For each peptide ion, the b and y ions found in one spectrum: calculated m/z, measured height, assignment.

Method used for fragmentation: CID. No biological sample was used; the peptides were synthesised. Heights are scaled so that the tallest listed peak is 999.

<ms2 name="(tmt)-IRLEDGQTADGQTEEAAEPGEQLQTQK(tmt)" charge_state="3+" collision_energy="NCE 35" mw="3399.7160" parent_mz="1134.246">
<peak_list>
<Peak x="343.254" i="10" ann="b_1"/>
<Peak x="367.224" i="10" ann="y_4++"/>
<Peak x="376.276" i="80" ann="y_1"/>
<Peak x="428.758" i="50" ann="b_5++"/>
<Peak x="457.269" i="10" ann="b_6++"/>
<Peak x="487.795" i="30" ann="y_6++"/>
<Peak x="499.355" i="20" ann="b_2"/>
<Peak x="504.334" i="30" ann="y_2"/>
<Peak x="571.822" i="20" ann="b_8++"/>
<Peak x="580.827" i="10" ann="y_8++"/>
<Peak x="605.382" i="70" ann="y_3"/>
<Peak x="607.341" i="30" ann="b_9++"/>
<Peak x="612.439" i="10" ann="b_3"/>
<Peak x="629.354" i="150" ann="y_9++"/>
<Peak x="664.854" i="290" ann="b_10++"/>
<Peak x="693.365" i="30" ann="b_11++"/>
<Peak x="693.875" i="10" ann="y_10++"/>
<Peak x="729.393" i="10" ann="y_11++"/>
<Peak x="733.441" i="90" ann="y_4"/>
<Peak x="741.482" i="50" ann="b_4"/>
<Peak x="757.394" i="50" ann="b_12++"/>
<Peak x="764.912" i="10" ann="y_12++"/>
<Peak x="807.918" i="10" ann="b_13++"/>
<Peak x="829.433" i="30" ann="y_13++"/>
<Peak x="846.525" i="70" ann="y_5"/>
<Peak x="856.509" i="260" ann="b_5"/>
<Peak x="872.439" i="90" ann="b_14++"/>
<Peak x="893.955" i="20" ann="y_14++"/>
<Peak x="913.530" i="30" ann="b_6"/>
<Peak x="936.960" i="90" ann="b_15++"/>
<Peak x="944.479" i="20" ann="y_15++"/>
<Peak x="972.479" i="170" ann="b_16++"/>
<Peak x="974.583" i="70" ann="y_6"/>
<Peak x="1007.998" i="150" ann="b_17++"/>
<Peak x="1008.508" i="190" ann="y_16++"/>
<Peak x="1037.019" i="30" ann="y_17++"/>
<Peak x="1041.589" i="40" ann="b_7"/>
<Peak x="1072.519" i="729" ann="b_18++"/>
<Peak x="1094.532" i="80" ann="y_18++"/>
<Peak x="1103.626" i="999" ann="y_7"/>
<Peak x="1142.637" i="20" ann="b_8"/>
<Peak x="1149.556" i="20" ann="b_20++"/>
<Peak x="1160.647" i="40" ann="y_8"/>
<Peak x="1180.574" i="20" ann="y_20++"/>
<Peak x="1213.674" i="60" ann="b_9"/>
<Peak x="1244.604" i="20" ann="y_21++"/>
<Peak x="1257.700" i="480" ann="y_9"/>
<Peak x="1273.114" i="40" ann="y_22++"/>
<Peak x="1278.107" i="30" ann="b_22++"/>
<Peak x="1328.701" i="90" ann="b_10"/>
<Peak x="1330.628" i="20" ann="y_23++"/>
<Peak x="1334.649" i="50" ann="b_23++"/>
<Peak x="1385.722" i="20" ann="b_11"/>
<Peak x="1386.743" i="80" ann="y_10"/>
<Peak x="1398.678" i="30" ann="b_24++"/>
<Peak x="1449.202" i="10" ann="b_25++"/>
<Peak x="1457.780" i="60" ann="y_11"/>
<Peak x="1513.231" i="10" ann="b_26++"/>
<Peak x="1513.781" i="30" ann="b_12"/>
<Peak x="1528.817" i="30" ann="y_12"/>
<Peak x="1529.742" i="50" ann="y_26++"/>
<Peak x="1614.828" i="20" ann="b_13"/>
<Peak x="1872.914" i="10" ann="b_15"/>
</peak_list>
</ms2>

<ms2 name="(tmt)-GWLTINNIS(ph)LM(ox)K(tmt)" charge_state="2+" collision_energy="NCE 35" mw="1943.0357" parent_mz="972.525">
<peak_list>
<Peak x="376.276" i="158" ann="y_1"/>
<Peak x="473.271" i="105" ann="b_2"/>
<Peak x="572.785" i="53" ann="y_7++"/>
<Peak x="586.355" i="105" ann="b_3"/>
<Peak x="636.395" i="53" ann="y_3"/>
<Peak x="687.403" i="210" ann="b_4"/>
<Peak x="800.487" i="158" ann="b_5"/>
<Peak x="803.394" i="105" ann="y_4"/>
<Peak x="914.530" i="999" ann="b_6"/>
<Peak x="916.478" i="210" ann="y_5"/>
<Peak x="1028.573" i="53" ann="b_7"/>
<Peak x="1141.657" i="105" ann="b_8"/>
<Peak x="1144.563" i="53" ann="y_7"/>
</peak_list>
</ms2>

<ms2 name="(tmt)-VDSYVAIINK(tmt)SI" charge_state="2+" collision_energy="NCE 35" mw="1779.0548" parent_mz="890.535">
<peak_list>
<Peak x="329.239" i="140" ann="b_1"/>
<Peak x="444.266" i="799" ann="b_2"/>
<Peak x="531.298" i="240" ann="b_3"/>
<Peak x="543.858" i="20" ann="y_8++"/>
<Peak x="576.392" i="180" ann="y_3"/>
<Peak x="668.906" i="40" ann="y_10++"/>
<Peak x="690.435" i="639" ann="y_4"/>
<Peak x="694.361" i="599" ann="b_4"/>
<Peak x="726.419" i="140" ann="y_11++"/>
<Peak x="781.471" i="999" ann="b_10++"/>
<Peak x="793.429" i="759" ann="b_5"/>
<Peak x="803.519" i="879" ann="y_5"/>
<Peak x="824.987" i="819" ann="b_11++"/>
<Peak x="864.466" i="859" ann="b_6"/>
<Peak x="916.603" i="440" ann="y_6"/>
<Peak x="977.551" i="679" ann="b_7"/>
<Peak x="987.640" i="899" ann="y_7"/>
<Peak x="1086.708" i="360" ann="y_8"/>
<Peak x="1090.635" i="360" ann="b_8"/>
<Peak x="1204.677" i="120" ann="b_9"/>
<Peak x="1249.772" i="140" ann="y_9"/>
<Peak x="1336.804" i="679" ann="y_10"/>
<Peak x="1451.831" i="260" ann="y_11"/>
</peak_list>
</ms2>

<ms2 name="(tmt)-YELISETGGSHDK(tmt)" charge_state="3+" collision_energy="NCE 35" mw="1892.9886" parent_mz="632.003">
<peak_list>
<Peak x="246.155" i="26" ann="y_2++"/>
<Peak x="314.684" i="487" ann="y_3++"/>
<Peak x="358.200" i="77" ann="y_4++"/>
<Peak x="376.276" i="999" ann="y_1"/>
<Peak x="386.711" i="102" ann="y_5++"/>
<Peak x="393.234" i="51" ann="b_1"/>
<Peak x="415.222" i="205" ann="y_6++"/>
<Peak x="465.746" i="512" ann="y_7++"/>
<Peak x="491.303" i="743" ann="y_2"/>
<Peak x="522.276" i="256" ann="b_2"/>
<Peak x="530.267" i="102" ann="y_8++"/>
<Peak x="573.783" i="230" ann="y_9++"/>
<Peak x="628.362" i="51" ann="y_3"/>
<Peak x="635.360" i="77" ann="b_3"/>
<Peak x="686.867" i="102" ann="y_11++"/>
<Peak x="702.354" i="307" ann="b_11++"/>
<Peak x="715.394" i="128" ann="y_4"/>
<Peak x="748.444" i="435" ann="b_4"/>
<Peak x="751.388" i="256" ann="y_12++"/>
<Peak x="759.867" i="717" ann="b_12++"/>
<Peak x="772.415" i="205" ann="y_5"/>
<Peak x="829.437" i="256" ann="y_6"/>
<Peak x="835.476" i="102" ann="b_5"/>
<Peak x="930.484" i="154" ann="y_7"/>
<Peak x="964.519" i="230" ann="b_6"/>
<Peak x="1065.567" i="77" ann="b_7"/>
<Peak x="1122.588" i="51" ann="b_8"/>
<Peak x="1179.609" i="77" ann="b_9"/>
<Peak x="1266.641" i="179" ann="b_10"/>
</peak_list>
</ms2>

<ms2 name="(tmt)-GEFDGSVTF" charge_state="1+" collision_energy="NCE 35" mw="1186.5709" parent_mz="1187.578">
<peak_list>
<Peak x="416.234" i="90" ann="b_2"/>
<Peak x="563.303" i="90" ann="b_3"/>
<Peak x="678.330" i="999" ann="b_4"/>
<Peak x="735.351" i="110" ann="b_5"/>
<Peak x="822.383" i="509" ann="b_6"/>
<Peak x="921.452" i="579" ann="b_7"/>
<Peak x="1022.499" i="400" ann="b_8"/>
</peak_list>
</ms2>

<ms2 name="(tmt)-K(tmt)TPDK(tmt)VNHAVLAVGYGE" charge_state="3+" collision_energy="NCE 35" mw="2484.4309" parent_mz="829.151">
<peak_list>
<Peak x="368.145" i="67" ann="y_3"/>
<Peak x="425.167" i="33" ann="y_4"/>
<Peak x="450.781" i="200" ann="b_4++"/>
<Peak x="524.235" i="133" ann="y_5"/>
<Peak x="587.428" i="133" ann="b_1"/>
<Peak x="595.272" i="100" ann="y_6"/>
<Peak x="614.820" i="33" ann="y_12++"/>
<Peak x="629.410" i="67" ann="b_5++"/>
<Peak x="678.945" i="333" ann="b_6++"/>
<Peak x="708.356" i="133" ann="y_7"/>
<Peak x="735.966" i="133" ann="b_7++"/>
<Peak x="785.529" i="133" ann="b_3"/>
<Peak x="793.449" i="133" ann="y_13++"/>
<Peak x="804.495" i="166" ann="b_8++"/>
<Peak x="807.425" i="566" ann="y_8"/>
<Peak x="840.014" i="200" ann="b_9++"/>
<Peak x="878.462" i="67" ann="y_9"/>
<Peak x="889.548" i="799" ann="b_10++"/>
<Peak x="899.488" i="33" ann="y_15++"/>
<Peak x="900.555" i="166" ann="b_4"/>
<Peak x="946.090" i="866" ann="b_11++"/>
<Peak x="981.609" i="999" ann="b_12++"/>
<Peak x="1015.521" i="33" ann="y_10"/>
<Peak x="1031.143" i="566" ann="b_13++"/>
<Peak x="1059.654" i="366" ann="b_14++"/>
<Peak x="1129.564" i="67" ann="y_11"/>
<Peak x="1141.185" i="67" ann="b_15++"/>
</peak_list>
</ms2>

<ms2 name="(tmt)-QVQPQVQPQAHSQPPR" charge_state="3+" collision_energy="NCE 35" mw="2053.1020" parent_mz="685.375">
<peak_list>
<Peak x="272.172" i="10" ann="y_2"/>
<Peak x="358.229" i="50" ann="b_1"/>
<Peak x="361.191" i="40" ann="y_6++"/>
<Peak x="369.224" i="250" ann="y_3"/>
<Peak x="396.709" i="30" ann="y_7++"/>
<Peak x="457.297" i="100" ann="b_2"/>
<Peak x="497.283" i="60" ann="y_4"/>
<Peak x="509.265" i="549" ann="y_9++"/>
<Peak x="573.294" i="20" ann="y_10++"/>
<Peak x="584.315" i="260" ann="y_5"/>
<Peak x="585.356" i="999" ann="b_3"/>
<Peak x="622.828" i="70" ann="y_11++"/>
<Peak x="721.374" i="200" ann="y_6"/>
<Peak x="735.384" i="210" ann="y_13++"/>
<Peak x="779.420" i="60" ann="b_12++"/>
<Peak x="792.411" i="150" ann="y_7"/>
<Peak x="810.467" i="270" ann="b_5"/>
<Peak x="843.450" i="350" ann="b_13++"/>
<Peak x="848.948" i="20" ann="y_15++"/>
<Peak x="891.976" i="10" ann="b_14++"/>
<Peak x="909.536" i="230" ann="b_6"/>
<Peak x="920.470" i="40" ann="y_8"/>
<Peak x="940.502" i="10" ann="b_15++"/>
<Peak x="1017.522" i="819" ann="y_9"/>
<Peak x="1037.594" i="390" ann="b_7"/>
<Peak x="1145.581" i="90" ann="y_10"/>
<Peak x="1244.649" i="30" ann="y_11"/>
<Peak x="1333.743" i="20" ann="b_10"/>
</peak_list>
</ms2>

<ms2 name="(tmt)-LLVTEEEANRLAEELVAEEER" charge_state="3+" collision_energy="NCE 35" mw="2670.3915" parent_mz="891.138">
<peak_list>
<Peak x="304.162" i="250" ann="y_2"/>
<Peak x="343.254" i="232" ann="b_1"/>
<Peak x="423.222" i="18" ann="y_7++"/>
<Peak x="433.204" i="161" ann="y_3"/>
<Peak x="456.338" i="268" ann="b_2"/>
<Peak x="487.743" i="54" ann="y_8++"/>
<Peak x="552.264" i="18" ann="y_9++"/>
<Peak x="555.407" i="285" ann="b_3"/>
<Peak x="562.247" i="54" ann="y_4"/>
<Peak x="587.783" i="36" ann="y_10++"/>
<Peak x="633.284" i="232" ann="y_5"/>
<Peak x="644.325" i="54" ann="y_11++"/>
<Peak x="656.454" i="143" ann="b_4"/>
<Peak x="692.885" i="321" ann="b_10++"/>
<Peak x="722.376" i="71" ann="y_12++"/>
<Peak x="732.352" i="143" ann="y_6"/>
<Peak x="749.427" i="71" ann="b_11++"/>
<Peak x="779.397" i="71" ann="y_13++"/>
<Peak x="784.946" i="143" ann="b_12++"/>
<Peak x="785.497" i="446" ann="b_5"/>
<Peak x="814.916" i="482" ann="y_14++"/>
<Peak x="845.436" i="321" ann="y_7"/>
<Peak x="849.467" i="571" ann="b_13++"/>
<Peak x="879.437" i="553" ann="y_15++"/>
<Peak x="913.989" i="624" ann="b_14++"/>
<Peak x="914.540" i="606" ann="b_6"/>
<Peak x="943.958" i="375" ann="y_16++"/>
<Peak x="970.531" i="535" ann="b_15++"/>
<Peak x="974.479" i="339" ann="y_8"/>
<Peak x="1008.479" i="161" ann="y_17++"/>
<Peak x="1020.065" i="642" ann="b_16++"/>
<Peak x="1043.582" i="410" ann="b_7"/>
<Peak x="1055.583" i="464" ann="b_17++"/>
<Peak x="1059.003" i="428" ann="y_18++"/>
<Peak x="1103.521" i="196" ann="y_9"/>
<Peak x="1108.537" i="535" ann="y_19++"/>
<Peak x="1114.619" i="143" ann="b_8"/>
<Peak x="1120.105" i="678" ann="b_18++"/>
<Peak x="1165.079" i="999" ann="y_20++"/>
<Peak x="1174.559" i="196" ann="y_10"/>
<Peak x="1184.626" i="820" ann="b_19++"/>
<Peak x="1228.662" i="71" ann="b_9"/>
<Peak x="1249.147" i="428" ann="b_20++"/>
<Peak x="1287.643" i="303" ann="y_11"/>
<Peak x="1384.763" i="36" ann="b_10"/>
<Peak x="1568.885" i="36" ann="b_12"/>
<Peak x="1697.927" i="18" ann="b_13"/>
<Peak x="1826.970" i="18" ann="b_14"/>
<Peak x="1940.054" i="18" ann="b_15"/>
</peak_list>
</ms2>

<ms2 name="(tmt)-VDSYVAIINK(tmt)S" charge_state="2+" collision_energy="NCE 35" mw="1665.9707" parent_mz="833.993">
<peak_list>
<Peak x="329.239" i="140" ann="b_1"/>
<Peak x="402.263" i="10" ann="y_5++"/>
<Peak x="444.266" i="639" ann="b_2"/>
<Peak x="463.308" i="130" ann="y_2"/>
<Peak x="487.316" i="10" ann="y_7++"/>
<Peak x="531.298" i="190" ann="b_3"/>
<Peak x="577.351" i="390" ann="y_3"/>
<Peak x="690.435" i="639" ann="y_4"/>
<Peak x="694.361" i="490" ann="b_4"/>
<Peak x="781.471" i="999" ann="b_10++"/>
<Peak x="793.429" i="649" ann="b_5"/>
<Peak x="803.519" i="420" ann="y_5"/>
<Peak x="864.466" i="689" ann="b_6"/>
<Peak x="874.556" i="619" ann="y_6"/>
<Peak x="973.624" i="360" ann="y_7"/>
<Peak x="977.551" i="589" ann="b_7"/>
<Peak x="1090.635" i="280" ann="b_8"/>
<Peak x="1136.688" i="170" ann="y_8"/>
<Peak x="1204.677" i="90" ann="b_9"/>
<Peak x="1223.720" i="679" ann="y_9"/>
<Peak x="1338.747" i="270" ann="y_10"/>
</peak_list>
</ms2>

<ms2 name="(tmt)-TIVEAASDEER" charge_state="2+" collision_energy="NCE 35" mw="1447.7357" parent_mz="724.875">
<peak_list>
<Peak x="304.162" i="559" ann="y_2"/>
<Peak x="331.218" i="300" ann="b_1"/>
<Peak x="433.204" i="759" ann="y_3"/>
<Peak x="444.302" i="340" ann="b_2"/>
<Peak x="543.370" i="330" ann="b_3"/>
<Peak x="548.231" i="50" ann="y_4"/>
<Peak x="635.263" i="110" ann="y_5"/>
<Peak x="672.413" i="669" ann="b_4"/>
<Peak x="706.300" i="190" ann="y_6"/>
<Peak x="743.450" i="310" ann="b_5"/>
<Peak x="777.337" i="509" ann="y_7"/>
<Peak x="814.487" i="350" ann="b_6"/>
<Peak x="901.519" i="140" ann="b_7"/>
<Peak x="906.380" i="340" ann="y_8"/>
<Peak x="1005.448" i="470" ann="y_9"/>
<Peak x="1016.546" i="999" ann="b_8"/>
<Peak x="1118.532" i="380" ann="y_10"/>
<Peak x="1145.589" i="609" ann="b_9"/>
<Peak x="1274.631" i="280" ann="b_10"/>
</peak_list>
</ms2>

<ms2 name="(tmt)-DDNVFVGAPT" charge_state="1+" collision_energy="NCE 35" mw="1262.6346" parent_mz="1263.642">
<peak_list>
<Peak x="460.224" i="220" ann="b_2"/>
<Peak x="574.267" i="210" ann="b_3"/>
<Peak x="673.335" i="410" ann="b_4"/>
<Peak x="804.425" i="30" ann="y_8"/>
<Peak x="820.404" i="569" ann="b_5"/>
<Peak x="919.452" i="619" ann="y_9"/>
<Peak x="976.494" i="390" ann="b_7"/>
<Peak x="1047.531" i="999" ann="b_8"/>
<Peak x="1144.584" i="20" ann="b_9"/>
</peak_list>
</ms2>